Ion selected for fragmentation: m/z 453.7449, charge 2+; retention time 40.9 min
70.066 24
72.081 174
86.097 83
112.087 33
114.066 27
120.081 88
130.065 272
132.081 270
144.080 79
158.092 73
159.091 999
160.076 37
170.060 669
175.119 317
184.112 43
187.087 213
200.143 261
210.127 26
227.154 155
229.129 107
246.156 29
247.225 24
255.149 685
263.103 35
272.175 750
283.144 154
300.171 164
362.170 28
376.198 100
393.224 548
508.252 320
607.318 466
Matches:
1) WLVDFAR: firm, 99%
Mods: none
Elemental formula: C44H63N11O10
Precursor mass error: -0.8 ppm
Matched intensity: 59%
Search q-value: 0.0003
Observed mass: 905.475 Da
Order taken from the database: W1-L2
Ion assignments: {"175.119": "y1", "246.156": "y2", "393.224": "y3", "508.252": "y4", "607.318": "y5", "300.171": "b2", "158.092": "y1-17", "229.129": "y2-17", "376.198": "y3-17", "272.175": "a2", "263.103": "internal DF", "362.170": "internal VDF", "72.081": "imm. V", "86.097": "imm. L/I", "112.087": "imm. R-17", "120.081": "imm. F", "159.091": "imm. W"}

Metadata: Digested with trypsin. Tandem mass spectra were obtained on Q Exactive.